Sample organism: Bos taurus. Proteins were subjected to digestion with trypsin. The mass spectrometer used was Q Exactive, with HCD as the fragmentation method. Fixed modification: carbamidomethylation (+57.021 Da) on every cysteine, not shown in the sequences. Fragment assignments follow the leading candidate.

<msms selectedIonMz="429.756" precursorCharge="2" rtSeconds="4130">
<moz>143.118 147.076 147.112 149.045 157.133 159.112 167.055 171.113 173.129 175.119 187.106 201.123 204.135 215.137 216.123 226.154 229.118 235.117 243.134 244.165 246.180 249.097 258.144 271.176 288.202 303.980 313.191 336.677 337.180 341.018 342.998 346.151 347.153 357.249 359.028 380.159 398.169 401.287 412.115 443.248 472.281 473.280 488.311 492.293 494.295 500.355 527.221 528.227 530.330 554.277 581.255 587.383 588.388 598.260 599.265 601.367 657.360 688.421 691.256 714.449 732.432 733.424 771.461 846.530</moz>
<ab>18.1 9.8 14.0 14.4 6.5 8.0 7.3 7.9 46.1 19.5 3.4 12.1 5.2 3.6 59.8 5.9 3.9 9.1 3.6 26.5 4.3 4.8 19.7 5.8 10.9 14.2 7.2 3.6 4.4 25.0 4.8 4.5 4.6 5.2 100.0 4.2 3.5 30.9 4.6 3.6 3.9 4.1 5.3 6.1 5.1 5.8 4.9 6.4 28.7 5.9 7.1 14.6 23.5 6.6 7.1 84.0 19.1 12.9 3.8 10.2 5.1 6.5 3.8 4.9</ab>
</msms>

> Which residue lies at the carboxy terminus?
Residue: arginine (R).

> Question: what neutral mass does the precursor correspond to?
The calculation (m/z − 1.00728) × 2 returns 857.497 Da.

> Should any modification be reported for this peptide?
Modifications to report: none.

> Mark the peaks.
{"y1 +R": 175.119, "y2 +L": 288.202, "y3 +L": 401.287, "y4 +E": 530.330, "y5 +A": 601.367, "y6 +L": 714.449, "b3 +SGL": 258.144, "y2-NH3": 271.176}

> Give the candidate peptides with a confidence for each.
SGLAELLR (very strong, 99%)

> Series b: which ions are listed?
b3.

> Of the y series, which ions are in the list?
y1, y2, y3, y4, y5 and y6.